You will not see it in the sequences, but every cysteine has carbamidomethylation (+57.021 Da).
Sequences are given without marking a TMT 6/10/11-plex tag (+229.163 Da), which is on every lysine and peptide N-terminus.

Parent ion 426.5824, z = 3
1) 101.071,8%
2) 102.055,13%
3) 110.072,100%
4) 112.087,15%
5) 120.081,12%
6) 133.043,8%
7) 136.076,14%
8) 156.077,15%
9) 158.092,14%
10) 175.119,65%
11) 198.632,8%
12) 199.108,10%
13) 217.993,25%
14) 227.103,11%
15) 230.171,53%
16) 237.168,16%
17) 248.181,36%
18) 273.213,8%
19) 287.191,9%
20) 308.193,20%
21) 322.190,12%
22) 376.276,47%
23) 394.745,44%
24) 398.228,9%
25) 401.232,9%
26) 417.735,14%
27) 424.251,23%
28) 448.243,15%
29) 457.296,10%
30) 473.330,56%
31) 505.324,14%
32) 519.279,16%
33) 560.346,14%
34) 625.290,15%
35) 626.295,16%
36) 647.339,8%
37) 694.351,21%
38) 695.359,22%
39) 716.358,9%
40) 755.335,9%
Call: M[Oxidation]AAQSAPK - 0.99
Modified residues: oxidation on M1 | Intensity explained: 27% | Bonds covered: 5 of 7 | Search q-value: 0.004 | Measured neutral mass: 1276.725 Da
Peak assignments: 101.071 [imm(Q)], 230.171 [cleaved tag], 237.168 [y2^2+], 376.276 [y1], 448.243 [b2], 473.330 [y2], 519.279 [b3], 647.339 [b4], 716.358 [b5-H2O]

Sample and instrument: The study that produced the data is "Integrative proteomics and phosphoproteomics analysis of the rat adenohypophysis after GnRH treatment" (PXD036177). Sample organism: Rattus norvegicus. Recorded for this sample: material: adenohypophysis; multiplexed conditions: negative control and GnRH (gonadorelin) treated. The protease here was trypsin. Acquisition details: instrument Q Exactive HF, fragmentation HCD.